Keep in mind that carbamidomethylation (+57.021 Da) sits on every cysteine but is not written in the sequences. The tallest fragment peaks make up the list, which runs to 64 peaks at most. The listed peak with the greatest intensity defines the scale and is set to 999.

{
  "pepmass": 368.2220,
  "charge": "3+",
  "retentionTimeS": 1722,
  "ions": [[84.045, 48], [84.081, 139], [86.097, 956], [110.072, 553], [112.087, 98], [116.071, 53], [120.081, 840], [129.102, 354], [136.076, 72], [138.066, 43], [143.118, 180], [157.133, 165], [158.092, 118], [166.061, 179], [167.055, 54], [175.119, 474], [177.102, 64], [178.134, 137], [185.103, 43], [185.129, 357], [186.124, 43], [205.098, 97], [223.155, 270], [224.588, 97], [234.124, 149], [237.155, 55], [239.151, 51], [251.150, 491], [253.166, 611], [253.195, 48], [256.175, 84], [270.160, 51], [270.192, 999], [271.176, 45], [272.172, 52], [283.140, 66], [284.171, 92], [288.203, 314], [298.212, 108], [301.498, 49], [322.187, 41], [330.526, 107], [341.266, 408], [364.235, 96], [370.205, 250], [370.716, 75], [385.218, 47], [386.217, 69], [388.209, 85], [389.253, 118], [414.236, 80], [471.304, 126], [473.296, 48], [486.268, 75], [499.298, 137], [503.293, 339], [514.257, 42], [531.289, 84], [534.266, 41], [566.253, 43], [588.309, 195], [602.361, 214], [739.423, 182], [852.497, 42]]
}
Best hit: LHLHVNTLR
Chance of being right: 99%
PTMs: none; Molecular formula: C49H83N17O12; Backbone bonds with an ion: 8 of 8; Measured neutral mass: 1101.644 Da; Order not shown by the fragments: none
Fragment matches:
175.119  y1
288.203  y2
389.253  y3
503.293  y4
602.361  y5
739.423  y6
852.497  y7
330.526  y8+++
251.150  b2
364.235  b3
158.092  y1-NH3
270.192  y2-H2O
271.176  y2-NH3
186.124  y3-H2O++
486.268  y4-NH3
223.155  a2
388.209  internal HLH
86.097  imm L/I
110.072  imm H
112.087  imm R-NH3

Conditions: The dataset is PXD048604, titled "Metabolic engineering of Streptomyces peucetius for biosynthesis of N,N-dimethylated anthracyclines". The biological material was derived from Streptomyces peucetius subsp. caesius. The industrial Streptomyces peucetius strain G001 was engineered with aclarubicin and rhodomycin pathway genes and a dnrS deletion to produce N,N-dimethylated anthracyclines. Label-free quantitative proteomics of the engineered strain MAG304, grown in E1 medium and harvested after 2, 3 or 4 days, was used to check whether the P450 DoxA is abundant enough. Protein cleavage by trypsin. MS/MS on Q Exactive HF, fragmentation by HCD.